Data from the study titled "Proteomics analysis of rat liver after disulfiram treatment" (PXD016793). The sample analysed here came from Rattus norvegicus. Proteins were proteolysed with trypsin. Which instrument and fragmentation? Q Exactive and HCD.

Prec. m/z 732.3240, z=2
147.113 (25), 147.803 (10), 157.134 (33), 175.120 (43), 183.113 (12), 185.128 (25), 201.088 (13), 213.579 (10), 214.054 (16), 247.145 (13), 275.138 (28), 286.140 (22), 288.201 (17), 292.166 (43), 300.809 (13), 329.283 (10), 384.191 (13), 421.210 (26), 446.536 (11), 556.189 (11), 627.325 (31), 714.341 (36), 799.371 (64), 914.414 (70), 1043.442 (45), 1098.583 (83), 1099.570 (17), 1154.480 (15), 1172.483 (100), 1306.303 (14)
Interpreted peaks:
y1	175.120
y5	627.325
y7	799.371
y8	914.414
y9	1043.442
y10	1172.483
b2	292.166
b3	421.210
y10-H2O	1154.480
b2-NH3	275.138
Possible sequences:
* YKEEN(deam)GDFASFR, probability 99%
Modifications: deamidation on N5 | Elemental formula: C65H90N16O23 | Intensity explained: 54% | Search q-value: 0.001 | Order taken from the database: Y1-K2, G6-D7, F8-F11